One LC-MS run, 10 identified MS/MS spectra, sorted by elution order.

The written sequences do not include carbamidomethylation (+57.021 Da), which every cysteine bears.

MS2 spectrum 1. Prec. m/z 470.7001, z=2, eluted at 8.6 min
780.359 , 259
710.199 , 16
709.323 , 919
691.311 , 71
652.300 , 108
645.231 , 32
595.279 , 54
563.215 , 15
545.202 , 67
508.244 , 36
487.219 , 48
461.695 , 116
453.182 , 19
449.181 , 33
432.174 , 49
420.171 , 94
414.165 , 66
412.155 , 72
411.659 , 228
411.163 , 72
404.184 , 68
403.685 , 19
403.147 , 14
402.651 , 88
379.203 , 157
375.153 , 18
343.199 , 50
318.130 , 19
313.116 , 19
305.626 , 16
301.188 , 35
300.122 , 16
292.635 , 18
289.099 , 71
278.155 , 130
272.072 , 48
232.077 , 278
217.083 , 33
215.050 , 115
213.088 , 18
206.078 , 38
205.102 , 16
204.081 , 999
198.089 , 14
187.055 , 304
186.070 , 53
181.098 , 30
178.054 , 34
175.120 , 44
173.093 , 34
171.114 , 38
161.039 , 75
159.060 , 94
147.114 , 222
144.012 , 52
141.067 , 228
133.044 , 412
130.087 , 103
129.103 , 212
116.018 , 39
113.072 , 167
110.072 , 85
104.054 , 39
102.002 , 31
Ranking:
1. CAGGSETMK, confident, 99%
Elemental formula: C35H61N11O15S2; Calculated mass: 939.3790 Da; Cleavages seen: 8 of 8; Protein match: All-trans-retinol dehydrogenase [NAD(+)] ADH4 (ADH4, P08319); Precursor neutral mass: 939.386 Da
Ion assignments:
780.359 , 259 y8+
710.199 , 16 unknown
709.323 , 919 y7+
691.311 , 71 y7-H2O+
652.300 , 108 y6+
645.231 , 32 b7-H2O+
595.279 , 54 y5+
563.215 , 15 unknown
545.202 , 67 unknown
508.244 , 36 y4+
487.219 , 48 unknown
461.695 , 116 precursor-H2O++
453.182 , 19 unknown
449.181 , 33 unknown
432.174 , 49 unknown
420.171 , 94 unknown
414.165 , 66 unknown
412.155 , 72 unknown
411.659 , 228 unknown
411.163 , 72 unknown
404.184 , 68 unknown
403.685 , 19 unknown
403.147 , 14 unknown
402.651 , 88 unknown
379.203 , 157 y3+
375.153 , 18 internal-GSET
343.199 , 50 unknown
318.130 , 19 internal-SET
313.116 , 19 unknown
305.626 , 16 unknown
301.188 , 35 unknown
300.122 , 16 internal-SET-H2O
292.635 , 18 unknown
289.099 , 71 b3+
278.155 , 130 y2+
272.072 , 48 unknown
232.077 , 278 b2+
217.083 , 33 internal-SE
215.050 , 115 unknown
213.088 , 18 unknown
206.078 , 38 unknown
205.102 , 16 unknown
204.081 , 999 a2+
198.089 , 14 unknown
187.055 , 304 unknown
186.070 , 53 unknown
181.098 , 30 unknown
178.054 , 34 unknown
175.120 , 44 unknown
173.093 , 34 unknown
171.114 , 38 unknown
161.039 , 75 unknown
159.060 , 94 unknown
147.114 , 222 y1+
144.012 , 52 unknown
141.067 , 228 unknown
133.044 , 412 a1+
130.087 , 103 y1-NH3+
129.103 , 212 y1-H2O+
116.018 , 39 unknown
113.072 , 167 unknown
110.072 , 85 unknown
104.054 , 39 imm(M)
102.002 , 31 unknown

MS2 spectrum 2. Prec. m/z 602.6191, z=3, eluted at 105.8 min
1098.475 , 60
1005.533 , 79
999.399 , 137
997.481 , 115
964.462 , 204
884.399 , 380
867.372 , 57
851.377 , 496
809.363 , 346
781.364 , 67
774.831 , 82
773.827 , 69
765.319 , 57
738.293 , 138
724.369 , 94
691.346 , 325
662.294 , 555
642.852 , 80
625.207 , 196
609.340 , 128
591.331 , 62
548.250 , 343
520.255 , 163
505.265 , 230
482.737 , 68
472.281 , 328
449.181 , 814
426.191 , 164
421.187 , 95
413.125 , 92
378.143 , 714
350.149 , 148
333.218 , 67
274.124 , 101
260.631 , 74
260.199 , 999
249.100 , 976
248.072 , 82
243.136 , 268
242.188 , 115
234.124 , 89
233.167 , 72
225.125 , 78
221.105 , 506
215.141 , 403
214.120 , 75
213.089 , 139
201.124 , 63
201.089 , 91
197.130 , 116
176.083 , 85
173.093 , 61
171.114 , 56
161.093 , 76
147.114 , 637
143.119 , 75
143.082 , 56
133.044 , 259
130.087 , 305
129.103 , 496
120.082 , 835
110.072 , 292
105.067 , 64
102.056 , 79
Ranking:
1. (-17.03)-QHEAVNFICDHPDIK, confident, 99%
Elemental formula: C79H116N22O25S; Calculated mass: 1804.8203 Da; Cleavages seen: 12 of 14; Protein match: Methylmalonate-semialdehyde/malonate-semialdehyde dehydrogenase [acylating], mitochondrial (ALDH6A1, Q02252); Precursor neutral mass: 1804.835 Da
Ion assignments:
1098.475 , 60 unknown
1005.533 , 79 unknown
999.399 , 137 unknown
997.481 , 115 y8+
964.462 , 204 unknown
884.399 , 380 y7+
867.372 , 57 y7-NH3+
851.377 , 496 unknown
809.363 , 346 b7+
781.364 , 67 a7+
774.831 , 82 unknown
773.827 , 69 b13++
765.319 , 57 b13-NH3++
738.293 , 138 unknown
724.369 , 94 y6+
691.346 , 325 unknown
662.294 , 555 b6+
642.852 , 80 unknown
625.207 , 196 unknown
609.340 , 128 y5+
591.331 , 62 y5-H2O+
548.250 , 343 b5+
520.255 , 163 a5+
505.265 , 230 unknown
482.737 , 68 unknown
472.281 , 328 y4+
449.181 , 814 b4+
426.191 , 164 unknown
421.187 , 95 a4+
413.125 , 92 internal-CDH
378.143 , 714 b3+
350.149 , 148 a3+
333.218 , 67 unknown
274.124 , 101 internal-IC
260.631 , 74 unknown
260.199 , 999 y2+
249.100 , 976 b2+
248.072 , 82 unknown
243.136 , 268 unknown
242.188 , 115 y2-H2O+
234.124 , 89 unknown
233.167 , 72 unknown
225.125 , 78 unknown
221.105 , 506 a2+
215.141 , 403 unknown
214.120 , 75 internal-VN
213.089 , 139 internal-PD
201.124 , 63 unknown
201.089 , 91 internal-EA
197.130 , 116 unknown
176.083 , 85 unknown
173.093 , 61 internal-EA-CO
171.114 , 56 internal-AV
161.093 , 76 unknown
147.114 , 637 y1+
143.119 , 75 internal-AV-CO
143.082 , 56 unknown
133.044 , 259 imm(C(cam))
130.087 , 305 y1-NH3+
129.103 , 496 y1-H2O+
120.082 , 835 imm(F)
110.072 , 292 imm(H)
105.067 , 64 unknown
102.056 , 79 imm(E)

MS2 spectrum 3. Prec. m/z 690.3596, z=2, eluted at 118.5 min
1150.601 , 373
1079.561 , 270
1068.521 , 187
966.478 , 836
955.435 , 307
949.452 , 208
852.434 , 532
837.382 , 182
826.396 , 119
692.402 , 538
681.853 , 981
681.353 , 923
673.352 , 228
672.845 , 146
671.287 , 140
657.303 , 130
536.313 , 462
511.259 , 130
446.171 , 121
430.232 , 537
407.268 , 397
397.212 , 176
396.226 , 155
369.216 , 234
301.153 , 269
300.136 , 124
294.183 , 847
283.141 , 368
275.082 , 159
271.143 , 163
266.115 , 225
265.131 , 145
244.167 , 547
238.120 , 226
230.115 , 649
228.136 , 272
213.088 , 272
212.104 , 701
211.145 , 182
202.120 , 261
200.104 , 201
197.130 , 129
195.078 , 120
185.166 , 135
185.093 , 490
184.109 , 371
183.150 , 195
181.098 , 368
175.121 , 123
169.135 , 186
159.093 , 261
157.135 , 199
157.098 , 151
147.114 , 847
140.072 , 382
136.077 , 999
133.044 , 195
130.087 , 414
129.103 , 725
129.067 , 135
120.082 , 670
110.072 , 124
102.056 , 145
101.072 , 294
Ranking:
1. QTALNCGVELFK, confident, 99%
Elemental formula: C60H98N16O19S; Calculated mass: 1378.6915 Da; Cleavages seen: 9 of 11; Protein match: Carbamoyl-phosphate synthase [ammonia], mitochondrial (CPS1, P31327); Precursor neutral mass: 1378.705 Da
Ion assignments:
1150.601 , 373 y10+
1079.561 , 270 y9+
1068.521 , 187 b10-H2O+
966.478 , 836 y8+
955.435 , 307 b9-H2O+
949.452 , 208 y8-NH3+
852.434 , 532 y7+
837.382 , 182 unknown
826.396 , 119 b8-H2O+
692.402 , 538 y6+
681.853 , 981 precursor-H2O++ isotope
681.353 , 923 precursor-H2O++
673.352 , 228 unknown
672.845 , 146 unknown
671.287 , 140 b6-NH3+
657.303 , 130 unknown
536.313 , 462 y4+
511.259 , 130 b5-NH3+
446.171 , 121 internal-CGVE
430.232 , 537 unknown
407.268 , 397 y3+
397.212 , 176 b4-NH3+
396.226 , 155 b4-H2O+
369.216 , 234 unknown
301.153 , 269 b3+
300.136 , 124 unknown
294.183 , 847 y2+
283.141 , 368 b3-H2O+
275.082 , 159 internal-NC
271.143 , 163 unknown
266.115 , 225 unknown
265.131 , 145 unknown
244.167 , 547 unknown
238.120 , 226 unknown
230.115 , 649 b2+
228.136 , 272 internal-LN
213.088 , 272 b2-NH3+
212.104 , 701 b2-H2O+
211.145 , 182 unknown
202.120 , 261 a2+
200.104 , 201 unknown
197.130 , 129 unknown
195.078 , 120 unknown
185.166 , 135 unknown
185.093 , 490 unknown
184.109 , 371 unknown
183.150 , 195 unknown
181.098 , 368 unknown
175.121 , 123 unknown
169.135 , 186 unknown
159.093 , 261 unknown
157.135 , 199 unknown
157.098 , 151 internal-GV
147.114 , 847 y1+
140.072 , 382 unknown
136.077 , 999 unknown
133.044 , 195 imm(C(cam))
130.087 , 414 y1-NH3+
129.103 , 725 y1-H2O+
129.067 , 135 unknown
120.082 , 670 imm(F)
110.072 , 124 unknown
102.056 , 145 imm(E)
101.072 , 294 a1+

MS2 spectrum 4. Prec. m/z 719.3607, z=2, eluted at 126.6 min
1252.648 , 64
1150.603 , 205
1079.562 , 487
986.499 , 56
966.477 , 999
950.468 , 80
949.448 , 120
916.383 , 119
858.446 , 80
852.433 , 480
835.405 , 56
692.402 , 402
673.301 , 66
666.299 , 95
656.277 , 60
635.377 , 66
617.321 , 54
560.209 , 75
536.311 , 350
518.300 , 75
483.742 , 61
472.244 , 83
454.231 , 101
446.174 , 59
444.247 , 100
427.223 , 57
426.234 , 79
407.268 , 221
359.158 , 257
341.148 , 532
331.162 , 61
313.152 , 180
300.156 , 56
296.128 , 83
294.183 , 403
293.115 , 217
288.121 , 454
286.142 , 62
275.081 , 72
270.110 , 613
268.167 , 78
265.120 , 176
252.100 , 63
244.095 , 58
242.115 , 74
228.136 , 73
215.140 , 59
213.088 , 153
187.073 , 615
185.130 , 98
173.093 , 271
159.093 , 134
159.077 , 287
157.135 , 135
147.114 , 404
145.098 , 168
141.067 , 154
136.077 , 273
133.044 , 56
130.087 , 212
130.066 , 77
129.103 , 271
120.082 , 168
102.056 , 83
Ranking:
1. GQ(+0.98)TALNCGVELFK, confident, 99%
Elemental formula: C62H100N16O21S; Calculated mass: 1436.6970 Da; Cleavages seen: 11 of 12; Protein match: Carbamoyl-phosphate synthase [ammonia], mitochondrial (CPS1, P31327); Precursor neutral mass: 1436.707 Da
Ion assignments:
1252.648 , 64 unknown
1150.603 , 205 y10+
1079.562 , 487 y9+
986.499 , 56 unknown
966.477 , 999 y8+
950.468 , 80 unknown
949.448 , 120 y8-NH3+
916.383 , 119 unknown
858.446 , 80 unknown
852.433 , 480 y7+
835.405 , 56 y7-NH3+
692.402 , 402 y6+
673.301 , 66 unknown
666.299 , 95 unknown
656.277 , 60 unknown
635.377 , 66 y5+
617.321 , 54 y11-H2O++
560.209 , 75 unknown
536.311 , 350 y4+
518.300 , 75 y4-H2O+
483.742 , 61 y8++
472.244 , 83 b5+
454.231 , 101 b5-H2O+
446.174 , 59 internal-CGVE
444.247 , 100 a5+
427.223 , 57 unknown
426.234 , 79 unknown
407.268 , 221 y3+
359.158 , 257 b4+
341.148 , 532 b4-H2O+
331.162 , 61 a4+
313.152 , 180 unknown
300.156 , 56 unknown
296.128 , 83 unknown
294.183 , 403 y2+
293.115 , 217 unknown
288.121 , 454 b3+
286.142 , 62 internal-GVE
275.081 , 72 internal-NC
270.110 , 613 b3-H2O+
268.167 , 78 unknown
265.120 , 176 unknown
252.100 , 63 unknown
244.095 , 58 unknown
242.115 , 74 unknown
228.136 , 73 internal-LN
215.140 , 59 unknown
213.088 , 153 unknown
187.073 , 615 b2+
185.130 , 98 internal-AL
173.093 , 271 internal-TA
159.093 , 134 unknown
159.077 , 287 a2+
157.135 , 135 internal-AL-CO
147.114 , 404 y1+
145.098 , 168 internal-TA-CO
141.067 , 154 unknown
136.077 , 273 unknown
133.044 , 56 imm(C(cam))
130.087 , 212 y1-NH3+
130.066 , 77 unknown
129.103 , 271 y1-H2O+
120.082 , 168 imm(F)
102.056 , 83 imm(E)

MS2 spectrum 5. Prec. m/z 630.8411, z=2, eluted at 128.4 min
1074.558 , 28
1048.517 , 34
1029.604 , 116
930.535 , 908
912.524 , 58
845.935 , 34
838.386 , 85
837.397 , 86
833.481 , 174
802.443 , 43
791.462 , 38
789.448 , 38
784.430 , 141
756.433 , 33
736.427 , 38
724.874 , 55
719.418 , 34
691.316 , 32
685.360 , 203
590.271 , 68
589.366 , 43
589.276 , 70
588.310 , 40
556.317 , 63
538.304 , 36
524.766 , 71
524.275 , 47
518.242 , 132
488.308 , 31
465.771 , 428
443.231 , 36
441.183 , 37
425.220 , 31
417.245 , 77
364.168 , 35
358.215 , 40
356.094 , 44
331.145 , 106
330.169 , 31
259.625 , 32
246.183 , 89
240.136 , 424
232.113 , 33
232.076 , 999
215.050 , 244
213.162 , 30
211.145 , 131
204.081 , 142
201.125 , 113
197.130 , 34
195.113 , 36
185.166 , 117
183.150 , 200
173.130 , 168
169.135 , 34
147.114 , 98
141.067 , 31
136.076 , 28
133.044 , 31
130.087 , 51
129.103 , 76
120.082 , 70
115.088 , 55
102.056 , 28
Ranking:
1. ACVPPFTIEVK, confident, 99%
Elemental formula: C58H93N13O16S; Calculated mass: 1259.6584 Da; Cleavages seen: 7 of 10; Protein match: Glycine amidinotransferase, mitochondrial (GATM, P50440); Precursor neutral mass: 1259.668 Da
Ion assignments:
1074.558 , 28 unknown
1048.517 , 34 unknown
1029.604 , 116 y9+
930.535 , 908 y8+
912.524 , 58 y8-H2O+
845.935 , 34 unknown
838.386 , 85 unknown
837.397 , 86 unknown
833.481 , 174 y7+
802.443 , 43 unknown
791.462 , 38 unknown
789.448 , 38 unknown
784.430 , 141 unknown
756.433 , 33 unknown
736.427 , 38 y6+
724.874 , 55 unknown
719.418 , 34 unknown
691.316 , 32 unknown
685.360 , 203 internal-PPFTIE
590.271 , 68 unknown
589.366 , 43 unknown
589.276 , 70 unknown
588.310 , 40 internal-PFTIE
556.317 , 63 internal-PPFTI
538.304 , 36 unknown
524.766 , 71 unknown
524.275 , 47 unknown
518.242 , 132 unknown
488.308 , 31 y4+
465.771 , 428 y8++
443.231 , 36 internal-PPFT
441.183 , 37 unknown
425.220 , 31 unknown
417.245 , 77 y7++
364.168 , 35 unknown
358.215 , 40 unknown
356.094 , 44 unknown
331.145 , 106 b3+
330.169 , 31 unknown
259.625 , 32 unknown
246.183 , 89 y2+
240.136 , 424 unknown
232.113 , 33 unknown
232.076 , 999 b2+
215.050 , 244 unknown
213.162 , 30 unknown
211.145 , 131 unknown
204.081 , 142 a2+
201.125 , 113 unknown
197.130 , 34 internal-VP
195.113 , 36 internal-PP
185.166 , 117 unknown
183.150 , 200 unknown
173.130 , 168 unknown
169.135 , 34 internal-VP-CO
147.114 , 98 y1+
141.067 , 31 unknown
136.076 , 28 unknown
133.044 , 31 imm(C(cam))
130.087 , 51 y1-NH3+
129.103 , 76 y1-H2O+
120.082 , 70 imm(F)
115.088 , 55 unknown
102.056 , 28 imm(E)

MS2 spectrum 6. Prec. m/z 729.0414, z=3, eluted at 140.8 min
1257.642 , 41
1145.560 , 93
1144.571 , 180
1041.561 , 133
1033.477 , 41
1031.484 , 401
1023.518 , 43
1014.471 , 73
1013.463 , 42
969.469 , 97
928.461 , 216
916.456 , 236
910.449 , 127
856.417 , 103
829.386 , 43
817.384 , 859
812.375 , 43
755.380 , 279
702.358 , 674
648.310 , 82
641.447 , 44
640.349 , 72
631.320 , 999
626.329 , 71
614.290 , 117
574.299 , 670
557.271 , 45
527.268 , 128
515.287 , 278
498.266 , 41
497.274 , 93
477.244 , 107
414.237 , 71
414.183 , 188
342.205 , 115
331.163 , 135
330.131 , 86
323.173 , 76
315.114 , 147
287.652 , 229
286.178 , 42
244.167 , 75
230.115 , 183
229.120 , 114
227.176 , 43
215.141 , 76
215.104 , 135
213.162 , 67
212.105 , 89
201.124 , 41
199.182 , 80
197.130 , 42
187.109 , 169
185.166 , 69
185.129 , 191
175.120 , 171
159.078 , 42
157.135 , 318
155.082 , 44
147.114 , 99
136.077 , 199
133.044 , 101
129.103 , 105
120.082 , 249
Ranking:
1. AITQTPGCVLLDVDAGPSTNR, confident, 99%
Elemental formula: C91H153N27O33S; Calculated mass: 2184.0845 Da; Cleavages seen: 15 of 20; Protein match: Formimidoyltransferase-cyclodeaminase (FTCD, O95954); Precursor neutral mass: 2184.102 Da
Ion assignments:
1257.642 , 41 y12+
1145.560 , 93 unknown
1144.571 , 180 y11+
1041.561 , 133 unknown
1033.477 , 41 unknown
1031.484 , 401 y10+
1023.518 , 43 unknown
1014.471 , 73 unknown
1013.463 , 42 y10-H2O+
969.469 , 97 unknown
928.461 , 216 b9+
916.456 , 236 y9+
910.449 , 127 b9-H2O+
856.417 , 103 unknown
829.386 , 43 b8+
817.384 , 859 y8+
812.375 , 43 b8-NH3+
755.380 , 279 unknown
702.358 , 674 y7+
648.310 , 82 unknown
641.447 , 44 unknown
640.349 , 72 internal-PGCVLL
631.320 , 999 y6+
626.329 , 71 unknown
614.290 , 117 y6-NH3+
574.299 , 670 y5+
557.271 , 45 y5-NH3+
527.268 , 128 internal-PGCVL
515.287 , 278 b5+
498.266 , 41 b5-NH3+
497.274 , 93 b5-H2O+
477.244 , 107 y4+
414.237 , 71 b4+
414.183 , 188 internal-PGCV
342.205 , 115 internal-LLD
331.163 , 135 internal-TQT
330.131 , 86 internal-DVD
323.173 , 76 unknown
315.114 , 147 internal-PGC
287.652 , 229 y5++
286.178 , 42 b3+
244.167 , 75 unknown
230.115 , 183 internal-TQ
229.120 , 114 internal-LD
227.176 , 43 internal-LL
215.141 , 76 internal-IT
215.104 , 135 internal-DV
213.162 , 67 internal-VL
212.105 , 89 internal-TQ-H2O
201.124 , 41 internal-LD-CO
199.182 , 80 internal-LL-CO
197.130 , 42 internal-IT-H2O
187.109 , 169 internal-DV-CO
185.166 , 69 internal-VL-CO
185.129 , 191 b2+
175.120 , 171 y1+
159.078 , 42 unknown
157.135 , 318 a2+
155.082 , 44 internal-PG
147.114 , 99 unknown
136.077 , 199 unknown
133.044 , 101 imm(C(cam))
129.103 , 105 unknown
120.082 , 249 unknown

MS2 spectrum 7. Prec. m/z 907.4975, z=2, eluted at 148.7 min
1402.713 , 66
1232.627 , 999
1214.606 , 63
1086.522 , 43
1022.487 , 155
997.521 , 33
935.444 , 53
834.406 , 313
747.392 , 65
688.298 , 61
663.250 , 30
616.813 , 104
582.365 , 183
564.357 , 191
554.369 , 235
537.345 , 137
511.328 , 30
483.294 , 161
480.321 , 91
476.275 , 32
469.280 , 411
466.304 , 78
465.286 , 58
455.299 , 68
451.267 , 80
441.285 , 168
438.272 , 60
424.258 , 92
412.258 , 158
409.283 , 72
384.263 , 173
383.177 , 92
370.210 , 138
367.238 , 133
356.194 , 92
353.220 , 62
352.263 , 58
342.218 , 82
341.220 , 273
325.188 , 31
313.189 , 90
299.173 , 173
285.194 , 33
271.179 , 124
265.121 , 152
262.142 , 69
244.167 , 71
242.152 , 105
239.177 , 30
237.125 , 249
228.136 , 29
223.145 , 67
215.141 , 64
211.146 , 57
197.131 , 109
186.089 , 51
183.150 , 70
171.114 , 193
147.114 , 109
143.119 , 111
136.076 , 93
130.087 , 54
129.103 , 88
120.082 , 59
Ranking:
1. AVLGAGLPISTPCTTIN(+0.98)K, confident, 99%
Elemental formula: C79H136N20O26S; Calculated mass: 1812.9655 Da; Cleavages seen: 10 of 17; Protein match: Acetyl-CoA acetyltransferase, mitochondrial (ACAT1, P24752); Precursor neutral mass: 1812.980 Da
Ion assignments:
1402.713 , 66 unknown
1232.627 , 999 y11+
1214.606 , 63 y11-H2O+
1086.522 , 43 unknown
1022.487 , 155 y9+
997.521 , 33 unknown
935.444 , 53 unknown
834.406 , 313 y7+
747.392 , 65 unknown
688.298 , 61 internal-PCTTIN(+0.98)
663.250 , 30 unknown
616.813 , 104 y11++
582.365 , 183 b7+
564.357 , 191 b7-H2O+
554.369 , 235 a7+
537.345 , 137 unknown
511.328 , 30 unknown
483.294 , 161 unknown
480.321 , 91 unknown
476.275 , 32 y4+
469.280 , 411 b6+
466.304 , 78 unknown
465.286 , 58 unknown
455.299 , 68 unknown
451.267 , 80 b6-H2O+
441.285 , 168 a6+
438.272 , 60 unknown
424.258 , 92 unknown
412.258 , 158 b5+
409.283 , 72 unknown
384.263 , 173 a5+
383.177 , 92 unknown
370.210 , 138 unknown
367.238 , 133 unknown
356.194 , 92 unknown
353.220 , 62 unknown
352.263 , 58 unknown
342.218 , 82 unknown
341.220 , 273 b4+
325.188 , 31 unknown
313.189 , 90 unknown
299.173 , 173 internal-LGAG
285.194 , 33 unknown
271.179 , 124 unknown
265.121 , 152 unknown
262.142 , 69 y2+
244.167 , 71 unknown
242.152 , 105 internal-LGA
239.177 , 30 unknown
237.125 , 249 unknown
228.136 , 29 unknown
223.145 , 67 unknown
215.141 , 64 internal-TI
211.146 , 57 internal-LP
197.131 , 109 internal-TI-H2O
186.089 , 51 internal-GAG
183.150 , 70 internal-LP-CO
171.114 , 193 b2+
147.114 , 109 y1+
143.119 , 111 a2+
136.076 , 93 unknown
130.087 , 54 y1-NH3+
129.103 , 88 y1-H2O+
120.082 , 59 unknown

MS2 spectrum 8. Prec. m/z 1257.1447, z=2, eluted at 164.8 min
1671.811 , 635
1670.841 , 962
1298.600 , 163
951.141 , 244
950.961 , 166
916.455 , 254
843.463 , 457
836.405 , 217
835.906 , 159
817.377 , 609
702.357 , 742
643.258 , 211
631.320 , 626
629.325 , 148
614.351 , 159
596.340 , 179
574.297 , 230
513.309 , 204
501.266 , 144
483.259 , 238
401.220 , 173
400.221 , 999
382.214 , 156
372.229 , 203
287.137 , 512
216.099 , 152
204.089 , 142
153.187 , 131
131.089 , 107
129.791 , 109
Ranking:
1. AISGAITQTPGCVLLDVDAGPSTNR, probable, 90%
Elemental formula: C105H177N31O38S; Calculated mass: 2512.2592 Da; Cleavages seen: 10 of 24; Protein match: Formimidoyltransferase-cyclodeaminase (FTCD, O95954); Precursor neutral mass: 2512.275 Da
Ion assignments:
1671.811 , 635 unknown
1670.841 , 962 y16+
1298.600 , 163 unknown
951.141 , 244 unknown
950.961 , 166 unknown
916.455 , 254 y9+
843.463 , 457 b9+
836.405 , 217 y16++ isotope
835.906 , 159 y16++
817.377 , 609 y8+
702.357 , 742 y7+
643.258 , 211 unknown
631.320 , 626 y6+
629.325 , 148 y12++
614.351 , 159 b7+
596.340 , 179 b7-H2O+
574.297 , 230 y5+
513.309 , 204 b6+
501.266 , 144 unknown
483.259 , 238 unknown
401.220 , 173 unknown
400.221 , 999 b5+
382.214 , 156 b5-H2O+
372.229 , 203 a5+
287.137 , 512 unknown
216.099 , 152 internal-TN
204.089 , 142 unknown
153.187 , 131 unknown
131.089 , 107 unknown
129.791 , 109 unknown

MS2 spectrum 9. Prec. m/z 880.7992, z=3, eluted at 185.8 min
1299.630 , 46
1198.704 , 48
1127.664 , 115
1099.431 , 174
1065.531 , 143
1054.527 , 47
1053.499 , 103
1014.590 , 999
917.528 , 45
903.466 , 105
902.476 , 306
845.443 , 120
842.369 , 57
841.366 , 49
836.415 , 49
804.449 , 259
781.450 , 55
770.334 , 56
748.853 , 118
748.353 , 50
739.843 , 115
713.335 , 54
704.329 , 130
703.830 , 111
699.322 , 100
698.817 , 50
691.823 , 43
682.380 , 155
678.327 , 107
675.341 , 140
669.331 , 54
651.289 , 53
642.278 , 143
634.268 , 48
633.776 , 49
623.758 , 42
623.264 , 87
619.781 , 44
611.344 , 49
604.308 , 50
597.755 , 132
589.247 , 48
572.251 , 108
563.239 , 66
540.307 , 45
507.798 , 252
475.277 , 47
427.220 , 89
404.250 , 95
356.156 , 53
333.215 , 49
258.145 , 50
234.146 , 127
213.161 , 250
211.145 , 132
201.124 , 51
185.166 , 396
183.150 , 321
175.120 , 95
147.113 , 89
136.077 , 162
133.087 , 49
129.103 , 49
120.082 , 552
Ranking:
1. VIPDHCIFASNTSALPISEIAAVSK, confident, 99%
Elemental formula: C117H190N30O37S; Calculated mass: 2639.3629 Da; Cleavages seen: 11 of 24; Protein match: Trifunctional enzyme subunit alpha, mitochondrial (HADHA, P40939); Precursor neutral mass: 2639.376 Da
Ion assignments:
1299.630 , 46 unknown
1198.704 , 48 y12+
1127.664 , 115 y11+
1099.431 , 174 unknown
1065.531 , 143 unknown
1054.527 , 47 unknown
1053.499 , 103 unknown
1014.590 , 999 y10+
917.528 , 45 y9+
903.466 , 105 unknown
902.476 , 306 unknown
845.443 , 120 unknown
842.369 , 57 unknown
841.366 , 49 unknown
836.415 , 49 unknown
804.449 , 259 y8+
781.450 , 55 unknown
770.334 , 56 internal-PDHCIF
748.853 , 118 b14-NH3++
748.353 , 50 b14-H2O++
739.843 , 115 unknown
713.335 , 54 b13-NH3++
704.329 , 130 b6-H2O+
703.830 , 111 unknown
699.322 , 100 unknown
698.817 , 50 unknown
691.823 , 43 unknown
682.380 , 155 unknown
678.327 , 107 b12++
675.341 , 140 unknown
669.331 , 54 unknown
651.289 , 53 unknown
642.278 , 143 unknown
634.268 , 48 unknown
633.776 , 49 unknown
623.758 , 42 unknown
623.264 , 87 internal-PDHCI
619.781 , 44 unknown
611.344 , 49 internal-PISEIA
604.308 , 50 unknown
597.755 , 132 unknown
589.247 , 48 unknown
572.251 , 108 unknown
563.239 , 66 unknown
540.307 , 45 internal-PISEI
507.798 , 252 y10++
475.277 , 47 unknown
427.220 , 89 internal-PISE
404.250 , 95 y4+
356.156 , 53 unknown
333.215 , 49 y3+
258.145 , 50 internal-AVS
234.146 , 127 y2+
213.161 , 250 b2+
211.145 , 132 internal-IP
201.124 , 51 internal-IS
185.166 , 396 a2+
183.150 , 321 internal-IP-CO
175.120 , 95 unknown
147.113 , 89 y1+
136.077 , 162 unknown
133.087 , 49 unknown
129.103 , 49 y1-H2O+
120.082 , 552 imm(F)

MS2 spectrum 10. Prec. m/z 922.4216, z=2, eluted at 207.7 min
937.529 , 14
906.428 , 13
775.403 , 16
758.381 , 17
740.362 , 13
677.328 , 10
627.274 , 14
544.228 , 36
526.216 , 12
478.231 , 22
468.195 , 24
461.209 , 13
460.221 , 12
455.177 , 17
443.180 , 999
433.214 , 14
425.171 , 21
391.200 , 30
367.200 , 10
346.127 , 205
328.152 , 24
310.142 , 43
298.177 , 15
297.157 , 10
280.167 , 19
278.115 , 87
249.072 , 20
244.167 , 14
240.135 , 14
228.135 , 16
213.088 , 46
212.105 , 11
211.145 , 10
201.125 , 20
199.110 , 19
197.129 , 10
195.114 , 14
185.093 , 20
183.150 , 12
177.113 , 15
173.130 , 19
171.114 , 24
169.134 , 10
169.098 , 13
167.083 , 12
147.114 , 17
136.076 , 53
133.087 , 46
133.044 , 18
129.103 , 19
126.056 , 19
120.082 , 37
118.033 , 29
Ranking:
1. YNLSPSIFFCATPPDD, confident, 99%
Elemental formula: C84H118N18O27S; Calculated mass: 1842.8135 Da; Cleavages seen: 8 of 15; Protein match: Sorbitol dehydrogenase (SORD, Q00796); Precursor neutral mass: 1842.829 Da
Ion assignments:
937.529 , 14 unknown
906.428 , 13 unknown
775.403 , 16 b7+
758.381 , 17 b7-NH3+
740.362 , 13 unknown
677.328 , 10 unknown
627.274 , 14 unknown
544.228 , 36 y5+
526.216 , 12 y5-H2O+
478.231 , 22 b4+
468.195 , 24 unknown
461.209 , 13 b4-NH3+
460.221 , 12 b4-H2O+
455.177 , 17 internal-FFC
443.180 , 999 y4+
433.214 , 14 unknown
425.171 , 21 y4-H2O+
391.200 , 30 b3+
367.200 , 10 internal-ATPP
346.127 , 205 y3+
328.152 , 24 unknown
310.142 , 43 internal-PPD
298.177 , 15 internal-LSP
297.157 , 10 unknown
280.167 , 19 internal-LSP-H2O
278.115 , 87 b2+
249.072 , 20 y2+
244.167 , 14 unknown
240.135 , 14 unknown
228.135 , 16 internal-NL
213.088 , 46 internal-PD
212.105 , 11 unknown
211.145 , 10 unknown
201.125 , 20 internal-LS
199.110 , 19 internal-TP
197.129 , 10 unknown
195.114 , 14 internal-PP
185.093 , 20 internal-SP
183.150 , 12 unknown
177.113 , 15 unknown
173.130 , 19 internal-LS-CO
171.114 , 24 internal-TP-CO
169.134 , 10 unknown
169.098 , 13 unknown
167.083 , 12 internal-SP-H2O
147.114 , 17 unknown
136.076 , 53 imm(Y)
133.087 , 46 unknown
133.044 , 18 imm(C(cam))
129.103 , 19 unknown
126.056 , 19 unknown
120.082 , 37 imm(F)
118.033 , 29 unknown

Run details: The sample analysed here came from Homo sapiens. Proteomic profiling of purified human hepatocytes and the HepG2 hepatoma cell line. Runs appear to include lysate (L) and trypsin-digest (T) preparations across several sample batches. The sample: method: Q Exactive, LC-MS/MS. Fragmentation = HCD.